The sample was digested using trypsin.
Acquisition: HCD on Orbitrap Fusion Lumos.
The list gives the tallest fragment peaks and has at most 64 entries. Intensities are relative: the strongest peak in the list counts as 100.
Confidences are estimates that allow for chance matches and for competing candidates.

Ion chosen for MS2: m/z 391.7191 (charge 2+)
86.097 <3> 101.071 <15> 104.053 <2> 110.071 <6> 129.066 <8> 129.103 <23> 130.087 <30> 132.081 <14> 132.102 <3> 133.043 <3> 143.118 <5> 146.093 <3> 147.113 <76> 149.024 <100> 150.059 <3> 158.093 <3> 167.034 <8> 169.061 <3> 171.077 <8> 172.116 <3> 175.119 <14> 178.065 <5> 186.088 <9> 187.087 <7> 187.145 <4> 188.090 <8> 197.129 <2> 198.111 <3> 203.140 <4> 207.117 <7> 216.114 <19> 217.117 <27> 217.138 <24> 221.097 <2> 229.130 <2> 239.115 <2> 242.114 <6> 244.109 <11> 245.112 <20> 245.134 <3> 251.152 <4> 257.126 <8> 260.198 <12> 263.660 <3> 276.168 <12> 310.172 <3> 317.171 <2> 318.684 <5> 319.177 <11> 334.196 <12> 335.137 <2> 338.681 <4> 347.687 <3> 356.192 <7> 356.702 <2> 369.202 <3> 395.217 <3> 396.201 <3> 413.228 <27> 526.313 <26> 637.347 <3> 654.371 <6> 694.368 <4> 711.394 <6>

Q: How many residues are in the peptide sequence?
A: Residues: 7.

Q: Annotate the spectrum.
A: 175.119 -> y1 +R, 276.168 -> y2 +T, 413.228 -> y3 +H, 526.313 -> y4 +L, 263.660 -> y4^2, 654.371 -> y5 +Q, 711.394 -> y6 +G, 129.066 -> b2 +AG, 257.126 -> b3 +Q, 158.093 -> y1-NH3, 395.217 -> y3-H2O, 396.201 -> y3-NH3, 637.347 -> y5-NH3, 318.684 -> y5-H2O^2, 319.177 -> y5-NH3^2, 694.368 -> y6-NH3, 347.687 -> y6-NH3^2, 239.115 -> b3-H2O, 245.134 -> b5-H2O^2, 101.071 -> a2, 229.130 -> a3, 86.097 -> imm L/I, 110.071 -> imm H

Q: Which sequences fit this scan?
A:
* AGQLHTR	almost certain

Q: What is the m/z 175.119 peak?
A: The peak at m/z 175.119 is assigned to y1, which represents the last residue (R), charge 1+.

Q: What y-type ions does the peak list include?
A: y1, y2, y3, y4, y5 and y6.